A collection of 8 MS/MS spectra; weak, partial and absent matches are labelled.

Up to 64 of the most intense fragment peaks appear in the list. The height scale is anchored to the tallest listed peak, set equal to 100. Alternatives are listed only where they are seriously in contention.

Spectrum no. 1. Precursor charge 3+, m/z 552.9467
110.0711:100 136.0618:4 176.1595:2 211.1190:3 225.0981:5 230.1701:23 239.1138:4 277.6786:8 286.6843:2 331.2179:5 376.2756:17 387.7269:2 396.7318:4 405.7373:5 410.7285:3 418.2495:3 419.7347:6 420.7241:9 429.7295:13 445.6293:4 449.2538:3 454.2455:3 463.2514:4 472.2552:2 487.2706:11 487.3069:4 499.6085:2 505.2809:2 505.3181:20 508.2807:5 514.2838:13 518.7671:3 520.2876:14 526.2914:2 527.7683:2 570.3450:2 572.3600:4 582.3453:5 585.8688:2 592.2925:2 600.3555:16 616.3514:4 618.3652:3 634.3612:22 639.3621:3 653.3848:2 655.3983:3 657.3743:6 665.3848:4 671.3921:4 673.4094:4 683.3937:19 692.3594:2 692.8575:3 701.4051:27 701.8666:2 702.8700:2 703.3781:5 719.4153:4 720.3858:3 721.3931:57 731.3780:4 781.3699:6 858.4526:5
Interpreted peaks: y1 at 376.2756, y2 at 505.3181, y3 at 634.3612, y4 at 721.3931, y5 at 858.4526, y5 2+ at 429.7295, b1 at 331.2179, b2 at 418.2495, y2-H2O at 487.3069, y3-H2O at 616.3514, y4-H2O at 703.3781, y5-H2O 2+ at 420.7241, b3-H3PO4 at 487.2706, b4-H3PO4 at 600.3555, b5-H3PO4 at 701.4051, b5-H2O at 781.3699, b6-H3PO4 2+ at 419.7347, b7-H3PO4 2+ at 463.2514, b8-H3PO4 2+ at 527.7683, b9-H3PO4 2+ at 592.2925, precursor-H3PO4 3+ at 520.2876, internal TH-CO at 211.1190, internal HS at 225.0981, internal TH at 239.1138, imm. H at 110.0711, intact tag at 230.1701
Interpretation: (+229.16)-TSS(+79.97)LTHSEEK(+229.16), likely, 75% or (+229.16)-TSSLT(+79.97)HSEEK(+229.16), long shot, 20%

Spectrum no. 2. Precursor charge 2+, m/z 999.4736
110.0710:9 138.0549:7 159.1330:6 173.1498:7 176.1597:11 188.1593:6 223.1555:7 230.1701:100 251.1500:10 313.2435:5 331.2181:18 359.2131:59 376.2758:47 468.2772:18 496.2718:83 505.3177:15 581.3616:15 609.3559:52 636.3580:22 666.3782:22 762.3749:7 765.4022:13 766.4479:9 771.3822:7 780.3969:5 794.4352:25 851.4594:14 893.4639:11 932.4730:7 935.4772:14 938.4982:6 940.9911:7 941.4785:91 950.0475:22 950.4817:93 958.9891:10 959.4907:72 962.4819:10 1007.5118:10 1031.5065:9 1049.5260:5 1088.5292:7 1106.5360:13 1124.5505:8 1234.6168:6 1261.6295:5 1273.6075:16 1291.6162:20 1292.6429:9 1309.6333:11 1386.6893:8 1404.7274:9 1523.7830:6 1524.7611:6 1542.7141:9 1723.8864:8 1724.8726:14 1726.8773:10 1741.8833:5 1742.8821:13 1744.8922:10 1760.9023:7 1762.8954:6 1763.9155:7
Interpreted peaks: y1 at 376.2758, y2 at 505.3177, y3 at 636.3580, y4 at 765.4022, y5 at 893.4639, b1 at 359.2131, b2 at 496.2718, b3 at 609.3559, b4 at 666.3782, b5 at 794.4352, b6 at 851.4594, b7 at 938.4982, y6-H3PO4 at 962.4819, y8-H3PO4 at 1106.5360, y10-H3PO4 at 1291.6162, y12-H3PO4 2+ at 771.3822, b8-H3PO4 at 1007.5118, a1 at 331.2181, a2 at 468.2772, a3 at 581.3616, precursor-H3PO4 2+ at 950.4817, internal HL-CO at 223.1555, internal HL at 251.1500, imm. H at 110.0710, intact tag at 230.1701
Interpretation: (+229.16)-EHLGQGSS(+79.97)QEMEK(+229.16), near certain, 98%
Elemental formula: C74[13C]8H135N20[15N]2O31PS | Error: -0.2 ppm | Bonds covered: 12 of 12 | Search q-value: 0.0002 | Source protein: Secretogranin-2 (Scg2, P10362) | Residues the ladder does not order: none

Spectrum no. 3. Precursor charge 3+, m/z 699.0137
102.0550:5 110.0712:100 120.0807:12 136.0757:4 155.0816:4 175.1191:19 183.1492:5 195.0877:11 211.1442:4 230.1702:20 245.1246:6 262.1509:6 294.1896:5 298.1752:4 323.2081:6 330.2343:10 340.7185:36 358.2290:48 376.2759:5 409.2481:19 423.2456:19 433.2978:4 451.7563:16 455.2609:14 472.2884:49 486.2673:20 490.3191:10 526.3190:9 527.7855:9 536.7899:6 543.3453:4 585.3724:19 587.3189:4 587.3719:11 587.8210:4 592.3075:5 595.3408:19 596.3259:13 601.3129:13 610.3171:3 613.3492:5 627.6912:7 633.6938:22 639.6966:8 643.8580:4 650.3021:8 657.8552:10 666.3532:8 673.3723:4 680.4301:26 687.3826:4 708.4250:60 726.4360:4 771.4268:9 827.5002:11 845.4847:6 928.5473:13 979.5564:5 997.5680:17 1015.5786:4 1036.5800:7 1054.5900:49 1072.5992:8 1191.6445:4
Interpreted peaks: y1 at 175.1191, y2 at 262.1509, y4 at 472.2884, y5 at 585.3724, y7 at 827.5002, y8 at 928.5473, b1 at 358.2290, b3 at 526.3190, y2-NH3 at 245.1246, y4-NH3 at 455.2609, y9-H3PO4 at 997.5680, y10-H3PO4 at 1054.5900, y11-H3PO4 at 1191.6445, y11-H3PO4 2+ at 596.3259, b4-H3PO4 at 595.3408, b5-H3PO4 at 708.4250, b6-H3PO4 at 845.4847, b6-H3PO4 2+ at 423.2456, b7-H3PO4 2+ at 451.7563, b10-H3PO4 2+ at 650.3021, a1 at 330.2343, precursor-H3PO4 3+ at 666.3532, internal LP-CO at 183.1492, internal HG at 195.0877, internal LP at 211.1442, internal PLS at 298.1752, imm. E at 102.0550, imm. H at 110.0712, intact tag at 230.1702
Interpretation: (+229.16)-QPAS(+79.97)LHGS(+79.97)TELLPLSR, very likely, 95%
Elemental formula: C82[13C]4H146N23[15N]O32P2 | Error: +3.7 ppm | Bonds covered: 8 of 15 | Source protein: Rab GTPase-binding effector protein 2 (Rabep2, Q62835) | Residues the ladder does not order: P2-A3, S4-S8, E10-L11, P13-L14

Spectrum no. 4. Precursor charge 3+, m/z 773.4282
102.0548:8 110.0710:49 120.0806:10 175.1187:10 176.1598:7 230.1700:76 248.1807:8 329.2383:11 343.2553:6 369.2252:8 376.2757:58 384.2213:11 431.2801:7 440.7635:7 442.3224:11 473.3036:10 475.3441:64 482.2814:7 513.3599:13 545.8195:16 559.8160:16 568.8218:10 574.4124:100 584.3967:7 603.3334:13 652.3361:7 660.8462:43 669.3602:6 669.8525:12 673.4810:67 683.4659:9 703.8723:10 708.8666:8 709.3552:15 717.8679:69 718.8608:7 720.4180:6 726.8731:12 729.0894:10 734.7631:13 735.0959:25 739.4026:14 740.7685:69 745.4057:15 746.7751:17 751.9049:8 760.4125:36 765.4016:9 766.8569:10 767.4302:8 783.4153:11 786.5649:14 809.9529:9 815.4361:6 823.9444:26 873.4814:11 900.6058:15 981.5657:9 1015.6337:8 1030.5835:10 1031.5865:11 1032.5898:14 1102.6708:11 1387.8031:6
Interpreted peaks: y1 at 376.2757, y2 at 475.3441, y3 at 574.4124, y4 at 673.4810, y5 at 786.5649, y6 at 900.6058, y7 at 1015.6337, y8 at 1102.6708, b2 at 473.3036, b11 2+ at 766.8569, b5-H3PO4 2+ at 384.2213, b6-H3PO4 2+ at 440.7635, b7-H3PO4 at 981.5657, b8-H3PO4 2+ at 559.8160, b9-H3PO4 2+ at 603.3334, b10-H3PO4 2+ at 660.8462, b11-H3PO4 2+ at 717.8679, b13-H3PO4 2+ at 823.9444, b14-H3PO4 2+ at 873.4814, precursor-H3PO4 3+ at 740.7685, imm. H at 110.0710, intact tag at 230.1700
Interpretation: (+229.16)-SRPQS(+79.97)LTHSDNLVVVK(+229.16), very likely, 85% or (+229.16)-S(+79.97)RPQSLTHSDNLVVVK(+229.16), long shot, 15%
Elemental formula: C92[13C]8H171N26[15N]2O32P | Error: +2.9 ppm | Bonds covered: 9 of 15 | Source protein: Serine/threonine-protein kinase WNK3 (Wnk3, A0A1W2Q671) | Residues the ladder does not order: S1-R2, P3-H8

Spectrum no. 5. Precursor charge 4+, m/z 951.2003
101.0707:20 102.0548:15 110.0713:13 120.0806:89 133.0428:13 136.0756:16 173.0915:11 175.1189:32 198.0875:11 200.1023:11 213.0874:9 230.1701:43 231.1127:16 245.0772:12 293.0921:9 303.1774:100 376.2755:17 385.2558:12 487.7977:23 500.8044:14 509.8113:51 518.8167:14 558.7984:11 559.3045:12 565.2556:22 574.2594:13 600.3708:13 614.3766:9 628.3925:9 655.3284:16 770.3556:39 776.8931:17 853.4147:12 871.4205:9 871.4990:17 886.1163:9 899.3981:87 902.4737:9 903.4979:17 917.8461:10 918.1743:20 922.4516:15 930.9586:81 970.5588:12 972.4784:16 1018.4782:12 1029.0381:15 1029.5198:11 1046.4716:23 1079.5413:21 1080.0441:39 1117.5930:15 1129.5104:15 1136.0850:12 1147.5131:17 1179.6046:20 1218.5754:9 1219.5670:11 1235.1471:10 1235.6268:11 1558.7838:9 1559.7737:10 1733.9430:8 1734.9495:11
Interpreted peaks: y1 at 175.1189, y2 at 303.1774, y10 at 1117.5930, y16 2+ at 930.9586, b3 at 655.3284, b4 at 770.3556, b5 at 899.3981, b6 at 1046.4716, b7 at 1147.5131, y16-NH3 2+ at 922.4516, y17-H3PO4 2+ at 972.4784, y19-H3PO4 2+ at 1079.5413, y20-H3PO4 2+ at 1136.0850, y21-H3PO4 2+ at 1179.6046, b7-H2O at 1129.5104, a6 at 1018.4782, internal TA at 173.0915, internal AQ at 200.1023, internal PD at 213.0874, internal DE at 245.0772, imm. Q at 101.0707, imm. E at 102.0548, imm. F at 120.0806, imm. Y at 136.0756, intact tag at 230.1701, y19-H3PO4 2+ iso1 at 1080.0441
Interpretation: (+229.16)-YFDDEFTAQSITIT(+79.97)PPDRYDSLGSLELDQR, very likely, 95%
Elemental formula: C162[13C]4H251N39[15N]O60P | Error: +1.6 ppm | Bonds covered: 9 of 29 | Source protein: RAC-beta serine/threonine-protein kinase (Akt2, P47197) | Residues the ladder does not order: Y1-D3, A8-T14, P15-D20, S21-D28

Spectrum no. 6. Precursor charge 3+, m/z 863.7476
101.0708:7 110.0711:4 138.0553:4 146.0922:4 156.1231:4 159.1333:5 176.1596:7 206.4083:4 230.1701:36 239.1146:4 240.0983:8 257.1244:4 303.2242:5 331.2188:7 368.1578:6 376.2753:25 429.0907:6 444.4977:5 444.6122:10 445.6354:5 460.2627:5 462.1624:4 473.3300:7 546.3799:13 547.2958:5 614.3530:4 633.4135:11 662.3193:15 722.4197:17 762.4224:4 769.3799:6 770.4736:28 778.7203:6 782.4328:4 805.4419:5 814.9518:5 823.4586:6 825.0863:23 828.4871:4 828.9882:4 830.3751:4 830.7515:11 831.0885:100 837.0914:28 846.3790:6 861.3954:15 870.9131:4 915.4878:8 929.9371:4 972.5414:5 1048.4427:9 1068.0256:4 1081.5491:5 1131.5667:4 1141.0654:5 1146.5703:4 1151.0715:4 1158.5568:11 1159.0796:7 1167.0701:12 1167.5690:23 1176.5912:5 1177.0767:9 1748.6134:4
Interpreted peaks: y1 at 376.2753, y3 at 546.3799, y4 at 633.4135, y5 at 770.4736, y7 at 972.5414, y9 2+ at 722.4197, y11 2+ at 823.4586, b1 at 331.2188, b2 at 460.2627, b3 at 547.2958, b4 at 662.3193, y11-NH3 2+ at 814.9518, y13-H3PO4 2+ at 915.4878, b6-H3PO4 at 846.3790, b8-H3PO4 at 1048.4427, b12-H3PO4 2+ at 861.3954, b13-H3PO4 2+ at 929.9371, a1 at 303.2242, precursor-H3PO4 3+ at 831.0885, imm. H at 110.0711, intact tag at 230.1701
Interpretation: (+229.16)-TESDS(+79.97)DSDK(+229.16)NSDHSGLK(+229.16), very likely, 95% or (+229.16)-TESDSDS(+79.97)DK(+229.16)NSDHSGLK(+229.16), long shot, 5%
Elemental formula: C94[13C]12H173N25[15N]3O44P | Error: -0.1 ppm | Bonds covered: 11 of 16 | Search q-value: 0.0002 | Residues the ladder does not order: S5-D6, S7-D8, K9-N10, S11-D12, G15-L16

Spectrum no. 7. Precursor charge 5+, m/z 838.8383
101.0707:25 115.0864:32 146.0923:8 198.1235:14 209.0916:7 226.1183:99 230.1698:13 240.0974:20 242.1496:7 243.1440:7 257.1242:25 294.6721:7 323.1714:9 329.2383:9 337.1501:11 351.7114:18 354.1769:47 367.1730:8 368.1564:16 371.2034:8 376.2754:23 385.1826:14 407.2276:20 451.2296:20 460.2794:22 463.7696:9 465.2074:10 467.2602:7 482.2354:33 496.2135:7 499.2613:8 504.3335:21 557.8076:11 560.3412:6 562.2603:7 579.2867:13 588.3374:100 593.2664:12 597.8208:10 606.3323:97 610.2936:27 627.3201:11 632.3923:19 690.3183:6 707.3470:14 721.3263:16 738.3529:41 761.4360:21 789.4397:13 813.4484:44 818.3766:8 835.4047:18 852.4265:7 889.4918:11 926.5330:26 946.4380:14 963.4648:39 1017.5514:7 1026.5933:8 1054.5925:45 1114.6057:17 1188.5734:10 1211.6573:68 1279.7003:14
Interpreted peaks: y1 at 376.2754, y2 at 504.3335, y3 at 632.3923, y4 at 761.4360, y5 at 889.4918, y6 at 1017.5514, y7 at 1114.6057, y7 2+ at 557.8076, y8 at 1211.6573, y8 2+ at 606.3323, b1 at 329.2383, b2 at 460.2794, b3 at 588.3374, b5 at 813.4484, b6 at 926.5330, b7 at 1054.5925, b9 at 1279.7003, y8-NH3 2+ at 597.8208, a3 at 560.3412, a7 at 1026.5933, internal QP-CO at 198.1235, internal QP at 226.1183, internal QL at 242.1496, internal QQ at 257.1242, internal PQP at 323.1714, internal QPQ at 354.1769, internal QQQ at 385.1826, internal QPQP at 451.2296, internal QPQL at 467.2602, internal QPQQ at 482.2354, internal PQPQQ at 579.2867, internal PQQQQ at 610.2936, internal PQPQQQ at 707.3470, internal PQQQQQ at 738.3529, imm. Q at 101.0707, intact tag at 230.1698
Interpretation: (+229.16)-VMQPQLQPQPQQQQQPQPQQQQQPPQQEQQK(+229.16), near certain, 99%
Elemental formula: C173[13C]8H291N53[15N]2O57S | Error: +1.4 ppm | Bonds covered: 15 of 30 | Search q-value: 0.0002 | Source protein: Exonuclease 3'-5' domain-containing protein 2 (Exd2, B2GUW4) | Residues the ladder does not order: P4-Q5, P8-Q9, P10-Q23

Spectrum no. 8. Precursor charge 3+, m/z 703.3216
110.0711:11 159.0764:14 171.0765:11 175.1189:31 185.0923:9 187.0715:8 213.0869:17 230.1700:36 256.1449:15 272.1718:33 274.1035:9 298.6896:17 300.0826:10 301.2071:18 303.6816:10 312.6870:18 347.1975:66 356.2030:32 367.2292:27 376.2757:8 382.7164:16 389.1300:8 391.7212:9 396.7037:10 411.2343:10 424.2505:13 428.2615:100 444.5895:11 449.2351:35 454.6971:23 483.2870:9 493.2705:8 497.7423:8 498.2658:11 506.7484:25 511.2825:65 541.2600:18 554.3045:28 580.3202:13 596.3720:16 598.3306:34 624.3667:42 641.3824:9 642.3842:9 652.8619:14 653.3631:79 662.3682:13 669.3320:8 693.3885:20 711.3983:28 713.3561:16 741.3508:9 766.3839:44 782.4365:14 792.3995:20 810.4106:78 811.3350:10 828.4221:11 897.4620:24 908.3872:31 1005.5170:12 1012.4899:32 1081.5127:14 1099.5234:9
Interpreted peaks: y1 at 175.1189, y4 at 428.2615, y7 at 811.3350, y8 at 908.3872, y8 2+ at 454.6971, b1 at 367.2292, b2 at 424.2505, b3 at 511.2825, b3 2+ at 256.1449, b4 at 624.3667, b4 2+ at 312.6870, b5 at 711.3983, b5 2+ at 356.2030, b6 at 782.4365, b6 2+ at 391.7212, b7 at 897.4620, b7 2+ at 449.2351, b8 at 1012.4899, b8 2+ at 506.7484, b9 at 1099.5234, y4-NH3 at 411.2343, y6-H3PO4 at 598.3306, y7-H3PO4 at 713.3561, y8-H3PO4 at 810.4106, b3-H2O at 493.2705, b4-H2O 2+ at 303.6816, b5-H2O at 693.3885, b5-H2O 2+ at 347.1975, b6-H2O 2+ at 382.7164, b8-H2O 2+ at 497.7423, b9-H2O at 1081.5127, b9-H2O 2+ at 541.2600, a3 at 483.2870, a4 at 596.3720, internal SA at 159.0764, internal PD-CO at 185.0923, internal AD at 187.0715, internal PD at 213.0869, internal SAD at 274.1035, internal SADD at 389.1300, imm. H at 110.0711, intact tag at 230.1700
Interpretation: (+229.16)-HGSLSADDSTPDTS(+79.97)PGVR, very likely, 90% or (+229.16)-HGSLSADDSTPDT(+79.97)SPGVR, long shot, 10%
Elemental formula: C80[13C]4H136N24[15N]O36P | Error: +0.4 ppm | Bonds covered: 13 of 17 | Source protein: C2 calcium-dependent domain containing 4C (C2cd4c, A0ABK0LDH7) | Residues the ladder does not order: D12-S14, P15-V17

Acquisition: In terms of species, the sample is from Rattus norvegicus. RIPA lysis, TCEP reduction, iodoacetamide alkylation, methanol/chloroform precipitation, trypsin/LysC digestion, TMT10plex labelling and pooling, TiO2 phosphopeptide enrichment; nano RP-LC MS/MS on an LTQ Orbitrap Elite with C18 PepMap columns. The digest was prepared with trypsin. The instrument was LTQ Orbitrap Elite.